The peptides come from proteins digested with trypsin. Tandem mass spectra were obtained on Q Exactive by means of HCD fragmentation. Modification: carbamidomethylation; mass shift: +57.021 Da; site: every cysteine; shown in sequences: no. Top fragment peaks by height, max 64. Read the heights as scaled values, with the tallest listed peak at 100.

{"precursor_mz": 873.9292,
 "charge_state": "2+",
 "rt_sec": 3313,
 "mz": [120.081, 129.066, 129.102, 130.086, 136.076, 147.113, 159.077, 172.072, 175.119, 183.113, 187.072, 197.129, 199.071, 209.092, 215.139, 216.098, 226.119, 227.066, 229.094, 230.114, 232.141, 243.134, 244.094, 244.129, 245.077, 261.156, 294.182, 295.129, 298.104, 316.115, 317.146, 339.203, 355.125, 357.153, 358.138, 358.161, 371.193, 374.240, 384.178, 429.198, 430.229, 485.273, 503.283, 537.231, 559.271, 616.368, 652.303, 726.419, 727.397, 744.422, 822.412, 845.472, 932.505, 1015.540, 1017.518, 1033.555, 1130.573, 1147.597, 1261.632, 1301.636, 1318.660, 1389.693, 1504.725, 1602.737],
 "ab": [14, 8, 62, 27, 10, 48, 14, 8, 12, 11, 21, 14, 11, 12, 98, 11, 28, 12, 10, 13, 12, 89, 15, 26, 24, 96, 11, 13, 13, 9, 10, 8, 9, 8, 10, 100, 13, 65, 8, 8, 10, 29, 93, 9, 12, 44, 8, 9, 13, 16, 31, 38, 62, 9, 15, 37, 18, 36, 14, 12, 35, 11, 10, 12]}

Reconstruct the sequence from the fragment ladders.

Precursor: m/z 873.9292; charge: 2+; neutral mass: 1745.844 Da.

y ions: C-terminus first, starting mass water plus a proton (19.018):
y1 147.113: +128.095 = K
y2 261.156: +114.043 = N
y3 374.240: +113.084 = L/I
y4 503.283: +129.043 = E
y5 616.368: +113.085 = L/I
y6 744.422: +128.054 = Q
y7 845.472: +101.050 = T
y8 932.505: +87.033 = S
y9 1033.555: +101.050 = T
y10 1147.597: +114.042 = N
y11 1261.632: +114.035 = N
y12 1318.660: +57.028 = G
y13 1389.693: +71.033 = A
y14 1504.725: +115.032 = D
The gap from the last y ion to the whole peptide (MH+) is 242.13, which corresponds to possibly E + L/I, or K + N

b ladder, starting at 1.007 for a proton, read from the N-terminus:
b2 243.134: +242.127 = possibly E + L/I, or K + N
b3 358.161: +115.027 = D
b4 429.198: +71.037 = A

Reading, N- to C-terminus: (242.127 Da)DAGNNTSTQLELNK (unresolved stretches are given as masses). Mass does not tell L from I, so L stands for either.

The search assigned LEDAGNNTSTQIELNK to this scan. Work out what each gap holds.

242.127: LE, 242.127 by calculation
Peptide mass: 1745.843 Da (calculated).

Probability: 99%
Fragment annotation: y1 at 147.11, y2 at 261.16, y3 at 374.24, y4 at 503.28, y5 at 616.37, y6 at 744.42, y7 at 845.47, y8 at 932.51, y9 at 1033.56, y10 at 1147.60, y11 at 1261.63, y12 at 1318.66, y13 at 1389.69, y14 at 1504.73, b2 at 243.13, b3 at 358.16, b4 at 429.20, y1-H2O at 129.10, y1-NH3 at 130.09, y2-NH3 at 244.13, y4-H2O at 485.27, y6-H2O at 726.42, y6-NH3 at 727.40, y9-H2O at 1015.54, y10-NH3 at 1130.57, y12-NH3 at 1301.64, a2 at 215.14, int. AG at 129.07, int. DA-CO at 159.08, int. GN at 172.07, int. DA at 187.07, int. NT at 216.10, int. ED-H2O at 227.07, int. NN at 229.09, int. TQ at 230.11, int. DAG at 244.09, int. ED at 245.08, int. EDA-H2O at 298.10, int. EDA at 316.12, int. STQ at 317.15, int. AGNN at 357.15, int. DAGN at 358.14, int. QIE at 371.19, int. STQI at 430.23